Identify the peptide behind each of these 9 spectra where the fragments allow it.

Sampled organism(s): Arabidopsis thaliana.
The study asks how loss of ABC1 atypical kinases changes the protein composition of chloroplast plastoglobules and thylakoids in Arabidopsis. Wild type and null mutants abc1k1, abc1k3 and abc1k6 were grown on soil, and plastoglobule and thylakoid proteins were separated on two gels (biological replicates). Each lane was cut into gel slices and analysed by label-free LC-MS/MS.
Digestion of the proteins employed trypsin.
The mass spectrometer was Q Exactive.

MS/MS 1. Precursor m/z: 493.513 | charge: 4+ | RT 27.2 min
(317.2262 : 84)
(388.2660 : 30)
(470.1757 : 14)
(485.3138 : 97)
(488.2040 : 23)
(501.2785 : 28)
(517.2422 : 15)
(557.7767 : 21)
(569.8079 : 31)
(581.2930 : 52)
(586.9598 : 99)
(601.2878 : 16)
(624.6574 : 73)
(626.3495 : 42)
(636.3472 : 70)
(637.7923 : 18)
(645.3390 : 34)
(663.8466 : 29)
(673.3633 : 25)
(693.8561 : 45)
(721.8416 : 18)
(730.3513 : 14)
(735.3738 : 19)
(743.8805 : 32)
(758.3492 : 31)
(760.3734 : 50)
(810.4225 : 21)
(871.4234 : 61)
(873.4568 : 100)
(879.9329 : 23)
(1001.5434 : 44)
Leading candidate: VIKDEN(+0.98)GNVKLDC(+57.02)PAIGK
Assignment confidence: 0.95
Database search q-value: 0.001
Fragment ions:
* 485.3138 = y5
* 501.2785 = y9 2+
* 517.2422 = internal-KLDC(+57.02)
* 586.9598 = y16 3+
* 624.6574 = y17 3+
* 636.3472 = y12 2+
* 645.3390 = y6
* 663.8466 = b12 2+
* 693.8561 = y13 2+
* 760.3734 = y7
* 871.4234 = b8
* 873.4568 = y8
* 879.9329 = y16 2+
* 1001.5434 = y9

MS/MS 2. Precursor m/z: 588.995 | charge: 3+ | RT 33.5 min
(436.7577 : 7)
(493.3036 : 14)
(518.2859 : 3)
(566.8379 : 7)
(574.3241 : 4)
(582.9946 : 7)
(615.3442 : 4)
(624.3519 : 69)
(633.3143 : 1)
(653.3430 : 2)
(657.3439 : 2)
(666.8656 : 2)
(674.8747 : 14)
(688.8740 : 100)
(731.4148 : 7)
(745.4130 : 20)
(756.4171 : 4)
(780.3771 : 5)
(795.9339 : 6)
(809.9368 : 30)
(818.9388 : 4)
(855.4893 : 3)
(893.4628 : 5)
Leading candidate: RRPYTVVLFDEIEK
Assignment confidence: 0.90
Fragment ions:
* 436.7577 = b7 2+
* 493.3036 = b8 2+
* 518.2859 = y4
* 566.8379 = b9 2+
* 582.9946 = parent-H2O 3+
* 615.3442 = b10-H2O 2+
* 624.3519 = b10 2+
* 633.3143 = y5
* 657.3439 = b5-NH3
* 688.8740 = b11 2+
* 745.4130 = b12 2+
* 756.4171 = b6-NH3
* 780.3771 = y6
* 795.9339 = y13-H2O 2+
* 809.9368 = b13 2+
* 855.4893 = b7-NH3
* 893.4628 = y7

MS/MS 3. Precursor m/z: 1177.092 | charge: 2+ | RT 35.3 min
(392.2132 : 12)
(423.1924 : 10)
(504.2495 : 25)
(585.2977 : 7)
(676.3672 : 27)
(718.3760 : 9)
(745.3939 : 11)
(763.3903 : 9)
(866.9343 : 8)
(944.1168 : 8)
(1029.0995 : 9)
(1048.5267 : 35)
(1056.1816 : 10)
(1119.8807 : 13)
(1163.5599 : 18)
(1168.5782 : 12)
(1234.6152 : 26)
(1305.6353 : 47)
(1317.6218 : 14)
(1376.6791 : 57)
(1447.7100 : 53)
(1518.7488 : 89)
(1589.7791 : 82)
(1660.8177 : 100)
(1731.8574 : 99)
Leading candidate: TYASVVAAAAAAAADKEDGGAVSSAK isolated at M+1
Assignment confidence: 0.99
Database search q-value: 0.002
Fragment ions:
* 392.2132 = y4
* 423.1924 = b4
* 504.2495 = b5-H2O
* 676.3672 = y8
* 745.3939 = b8-H2O
* 763.3903 = b8
* 1048.5267 = y11
* 1163.5599 = y12
* 1234.6152 = y13
* 1305.6353 = y14
* 1376.6791 = y15
* 1447.7100 = y16
* 1518.7488 = y17
* 1589.7791 = y18
* 1660.8177 = y19
* 1731.8574 = y20

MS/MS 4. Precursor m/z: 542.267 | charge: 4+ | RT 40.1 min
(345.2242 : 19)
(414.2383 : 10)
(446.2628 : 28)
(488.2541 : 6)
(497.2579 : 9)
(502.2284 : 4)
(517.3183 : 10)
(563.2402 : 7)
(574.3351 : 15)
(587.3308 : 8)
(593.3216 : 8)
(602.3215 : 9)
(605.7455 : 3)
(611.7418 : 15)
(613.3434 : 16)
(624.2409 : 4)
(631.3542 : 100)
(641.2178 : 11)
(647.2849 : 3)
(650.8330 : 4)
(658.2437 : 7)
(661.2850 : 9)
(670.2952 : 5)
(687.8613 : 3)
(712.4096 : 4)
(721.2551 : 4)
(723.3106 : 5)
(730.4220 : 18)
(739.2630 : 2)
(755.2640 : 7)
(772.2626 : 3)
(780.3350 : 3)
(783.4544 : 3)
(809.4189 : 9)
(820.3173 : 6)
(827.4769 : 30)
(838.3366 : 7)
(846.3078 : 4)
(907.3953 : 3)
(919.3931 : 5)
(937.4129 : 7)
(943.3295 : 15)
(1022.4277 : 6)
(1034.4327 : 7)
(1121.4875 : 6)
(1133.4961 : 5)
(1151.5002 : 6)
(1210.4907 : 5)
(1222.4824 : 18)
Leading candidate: GMDVVDMGNPLSVPVGGATLGR + an aluminium ion in place of three protons (+23.958 Da) (site open)
Assignment confidence: 0.40
Fragment ions:
* 345.2242 = y3
* 414.2383 = y9 2+
* 502.2284 = b5
* 517.3183 = y5
* 574.3351 = y6
* 613.3434 = y7-H2O
* 631.3542 = y7
* 641.2178 = b6
* 712.4096 = y8-H2O
* 730.4220 = y8
* 772.2626 = b7
* 827.4769 = y9
* 943.3295 = b9
* 1222.4824 = b12-H2O

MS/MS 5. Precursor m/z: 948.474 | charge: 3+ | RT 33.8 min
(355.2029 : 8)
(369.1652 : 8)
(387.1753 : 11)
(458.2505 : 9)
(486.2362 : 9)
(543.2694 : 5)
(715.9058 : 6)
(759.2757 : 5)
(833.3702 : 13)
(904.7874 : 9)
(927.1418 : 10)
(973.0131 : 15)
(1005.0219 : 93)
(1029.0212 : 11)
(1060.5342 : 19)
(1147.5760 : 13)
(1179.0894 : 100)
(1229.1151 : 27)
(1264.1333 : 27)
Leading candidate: MPSAVGYQPTLSTEM(+15.99)GTLQERITSTK isolated at M+1
Assignment confidence: 0.60
Fragment ions:
* 369.1652 = b4-H2O
* 387.1753 = b4
* 486.2362 = b5
* 543.2694 = b6
* 1005.0219 = y18 2+
* 1060.5342 = y19-NH3 2+
* 1179.0894 = y21 2+
* 1264.1333 = y23 2+

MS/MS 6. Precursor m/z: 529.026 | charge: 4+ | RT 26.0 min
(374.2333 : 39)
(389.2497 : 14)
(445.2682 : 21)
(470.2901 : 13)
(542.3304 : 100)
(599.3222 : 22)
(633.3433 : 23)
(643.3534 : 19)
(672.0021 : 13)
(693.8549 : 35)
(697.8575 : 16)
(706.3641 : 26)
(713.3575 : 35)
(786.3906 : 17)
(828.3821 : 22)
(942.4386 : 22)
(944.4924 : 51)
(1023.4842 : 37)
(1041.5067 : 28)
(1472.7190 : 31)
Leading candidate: VVRDENN(+0.98)NVKLEC(+57.02)PAINK
Assignment confidence: 0.90
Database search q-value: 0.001
Fragment ions:
* 374.2333 = y3
* 445.2682 = y4
* 542.3304 = y5
* 599.3222 = b5
* 643.3534 = y11 2+
* 672.0021 = y17 3+
* 697.8575 = b12-NH3 2+
* 706.3641 = b12 2+
* 713.3575 = b6
* 786.3906 = b13 2+
* 828.3821 = b7
* 942.4386 = b8
* 944.4924 = y8
* 1023.4842 = b9-H2O
* 1041.5067 = b9

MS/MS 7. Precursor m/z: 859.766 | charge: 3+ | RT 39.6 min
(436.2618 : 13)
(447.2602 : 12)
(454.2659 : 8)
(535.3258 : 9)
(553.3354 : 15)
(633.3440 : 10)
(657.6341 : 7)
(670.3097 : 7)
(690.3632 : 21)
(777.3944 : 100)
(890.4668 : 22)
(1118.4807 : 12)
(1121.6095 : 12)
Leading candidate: MTTSIRQFTSSSSIKGSSGLGGGSSR isolated at M+1
Assignment confidence: 0.60
Fragment ions:
* 633.3440 = y7
* 690.3632 = b6
* 777.3944 = y9

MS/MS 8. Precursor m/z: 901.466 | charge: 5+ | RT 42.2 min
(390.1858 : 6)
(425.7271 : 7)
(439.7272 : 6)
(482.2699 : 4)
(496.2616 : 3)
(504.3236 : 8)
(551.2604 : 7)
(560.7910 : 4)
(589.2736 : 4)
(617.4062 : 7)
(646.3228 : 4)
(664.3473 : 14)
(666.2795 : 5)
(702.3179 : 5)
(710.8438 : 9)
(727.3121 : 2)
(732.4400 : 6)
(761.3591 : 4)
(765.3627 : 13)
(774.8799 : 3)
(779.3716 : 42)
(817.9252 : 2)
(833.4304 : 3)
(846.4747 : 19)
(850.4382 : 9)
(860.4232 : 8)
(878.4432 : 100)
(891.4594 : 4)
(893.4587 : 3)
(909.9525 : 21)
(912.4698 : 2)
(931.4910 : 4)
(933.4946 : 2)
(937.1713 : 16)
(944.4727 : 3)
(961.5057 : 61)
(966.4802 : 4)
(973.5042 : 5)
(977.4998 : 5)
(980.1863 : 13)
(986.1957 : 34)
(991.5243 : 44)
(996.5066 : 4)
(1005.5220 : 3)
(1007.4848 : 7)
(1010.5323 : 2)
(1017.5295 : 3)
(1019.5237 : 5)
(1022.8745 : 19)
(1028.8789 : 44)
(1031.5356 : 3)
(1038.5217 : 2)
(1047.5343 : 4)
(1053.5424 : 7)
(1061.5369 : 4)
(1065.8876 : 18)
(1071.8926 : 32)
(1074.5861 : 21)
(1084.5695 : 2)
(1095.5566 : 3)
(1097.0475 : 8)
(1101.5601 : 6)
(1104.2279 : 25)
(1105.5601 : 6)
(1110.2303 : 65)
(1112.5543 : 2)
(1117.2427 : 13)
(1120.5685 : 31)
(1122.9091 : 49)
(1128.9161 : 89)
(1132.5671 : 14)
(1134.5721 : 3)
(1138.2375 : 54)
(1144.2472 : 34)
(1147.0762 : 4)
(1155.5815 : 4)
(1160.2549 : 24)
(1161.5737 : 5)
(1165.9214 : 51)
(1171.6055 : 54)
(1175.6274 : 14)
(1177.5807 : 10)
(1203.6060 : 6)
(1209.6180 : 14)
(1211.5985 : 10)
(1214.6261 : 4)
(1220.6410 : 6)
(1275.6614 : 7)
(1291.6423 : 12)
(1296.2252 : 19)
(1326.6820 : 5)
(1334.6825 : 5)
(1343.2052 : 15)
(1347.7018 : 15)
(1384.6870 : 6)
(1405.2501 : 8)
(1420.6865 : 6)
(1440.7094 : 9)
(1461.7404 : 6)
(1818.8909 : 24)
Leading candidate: LGEHNIDVLEGNEQFINAAK(+6.02)IITHPNFNGNTLDNDIM(+15.99)LIK(+6.02)
Assignment confidence: 0.90
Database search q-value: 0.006 | Species: Sus scrofa
Fragment ions:
* 390.1858 = b7 2+
* 439.7272 = b8 2+
* 496.2616 = b9 2+
* 551.2604 = b5
* 560.7910 = b10 2+
* 646.3228 = b12 2+
* 664.3473 = b6
* 702.3179 = b13-NH3 2+
* 710.8438 = b13 2+
* 761.3591 = b7-H2O
* 774.8799 = b14 2+
* 779.3716 = b7
* 860.4232 = b8-H2O
* 878.4432 = b8
* 912.4698 = y16-NH3 2+
* 966.4802 = y8-NH3
* 973.5042 = b9-H2O
* 991.5243 = b9
* 1120.5685 = b10
* 1171.6055 = y31 3+
* 1177.5807 = b11
* 1291.6423 = b12
* 1326.6820 = b36 3+
* 1420.6865 = b13

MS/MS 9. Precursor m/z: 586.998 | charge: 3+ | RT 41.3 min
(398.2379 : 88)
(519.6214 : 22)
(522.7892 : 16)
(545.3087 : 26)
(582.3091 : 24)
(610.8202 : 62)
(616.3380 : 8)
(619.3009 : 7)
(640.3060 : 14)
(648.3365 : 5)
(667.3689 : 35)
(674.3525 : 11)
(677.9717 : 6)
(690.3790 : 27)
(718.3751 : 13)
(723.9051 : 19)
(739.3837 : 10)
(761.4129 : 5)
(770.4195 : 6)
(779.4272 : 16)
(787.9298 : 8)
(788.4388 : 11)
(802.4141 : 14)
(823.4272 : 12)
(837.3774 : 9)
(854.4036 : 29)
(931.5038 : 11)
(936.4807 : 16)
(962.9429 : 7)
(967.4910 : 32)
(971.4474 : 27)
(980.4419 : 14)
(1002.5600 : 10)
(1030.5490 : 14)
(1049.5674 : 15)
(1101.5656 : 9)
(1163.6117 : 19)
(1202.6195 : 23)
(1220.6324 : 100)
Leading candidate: no reliable match